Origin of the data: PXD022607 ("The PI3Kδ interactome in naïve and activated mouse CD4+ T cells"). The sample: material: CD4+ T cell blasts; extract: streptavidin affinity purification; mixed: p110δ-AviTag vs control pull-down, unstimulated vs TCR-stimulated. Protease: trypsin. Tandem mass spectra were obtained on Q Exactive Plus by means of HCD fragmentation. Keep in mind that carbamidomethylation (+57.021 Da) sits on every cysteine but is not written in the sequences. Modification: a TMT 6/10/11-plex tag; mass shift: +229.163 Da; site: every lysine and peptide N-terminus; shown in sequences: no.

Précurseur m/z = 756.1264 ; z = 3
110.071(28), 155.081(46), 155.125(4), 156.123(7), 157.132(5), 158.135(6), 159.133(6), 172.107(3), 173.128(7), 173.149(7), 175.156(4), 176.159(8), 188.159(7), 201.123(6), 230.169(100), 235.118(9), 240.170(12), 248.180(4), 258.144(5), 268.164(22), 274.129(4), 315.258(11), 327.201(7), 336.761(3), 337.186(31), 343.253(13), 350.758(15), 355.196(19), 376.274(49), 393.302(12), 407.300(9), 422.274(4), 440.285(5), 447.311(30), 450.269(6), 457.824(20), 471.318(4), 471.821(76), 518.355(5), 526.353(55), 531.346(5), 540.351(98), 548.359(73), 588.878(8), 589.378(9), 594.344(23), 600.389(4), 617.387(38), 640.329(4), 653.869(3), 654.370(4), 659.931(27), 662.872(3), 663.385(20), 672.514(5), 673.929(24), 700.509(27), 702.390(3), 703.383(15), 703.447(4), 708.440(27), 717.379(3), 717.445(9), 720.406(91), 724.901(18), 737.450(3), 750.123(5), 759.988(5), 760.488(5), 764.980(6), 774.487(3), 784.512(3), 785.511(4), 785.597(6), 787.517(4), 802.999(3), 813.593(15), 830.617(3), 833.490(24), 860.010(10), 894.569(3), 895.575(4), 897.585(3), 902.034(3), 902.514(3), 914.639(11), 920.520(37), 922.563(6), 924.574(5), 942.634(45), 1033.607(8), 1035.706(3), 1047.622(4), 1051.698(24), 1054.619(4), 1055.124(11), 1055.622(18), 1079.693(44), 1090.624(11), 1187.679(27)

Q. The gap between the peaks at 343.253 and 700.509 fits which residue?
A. The two peaks differ by 357.256; this matches lysine (K) with a TMT 6/10/11-plex tag, residue mass 357.258.

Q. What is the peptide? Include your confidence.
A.
  IKIEHPGLSIGDTAK, 99%

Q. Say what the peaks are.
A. 376.274 (y1), 447.311 (y2), 548.359 (y3), 663.385 (y4), 720.406 (y5), 833.490 (y6), 920.520 (y7), 1033.607 (y8), 1090.624 (y9), 1187.679 (y10), 594.344 (y10^2), 662.872 (y11^2), 343.253 (b1), 700.509 (b2), 350.758 (b2^2), 813.593 (b3), 407.300 (b3^2), 942.634 (b4), 471.821 (b4^2), 1079.693 (b5), 540.351 (b5^2), 588.878 (b6^2), 617.387 (b7^2), 673.929 (b8^2), 717.445 (b9^2), 860.010 (b12^2), 702.390 (y5-H2O), 703.383 (y5-NH3), 902.514 (y7-H2O), 653.869 (y11-H2O^2), 531.346 (b5-H2O^2), 708.440 (b9-H2O^2), 764.980 (b10-H2O^2), 315.258 (a1), 672.514 (a2), 785.597 (a3), 914.639 (a4), 1051.698 (a5), 750.123 (precursor-H2O^3), 155.081 (PG internal), 173.128 (LS-CO internal), 201.123 (LS internal), 235.118 (HP internal), 258.144 (GLS internal), 268.164 (PGL internal), 355.196 (PGLS internal), 600.389 (KIE internal), 737.450 (KIEH internal), 110.071 (immonium H), 230.169 (tag ion), 589.378 (b6^2 iso1), 654.370 (y11-H2O^2 iso1)

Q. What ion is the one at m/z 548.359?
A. m/z 548.359 = y3; the last 3 residues (TAK), charge 1+.

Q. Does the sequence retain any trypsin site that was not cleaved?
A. 1 altogether: after K2.

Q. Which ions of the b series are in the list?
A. b1, b2, b3, b4, b5, b6, b7, b8, b9 and b12.

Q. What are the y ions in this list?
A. y1, y2, y3, y4, y5, y6, y7, y8, y9, y10 and y11.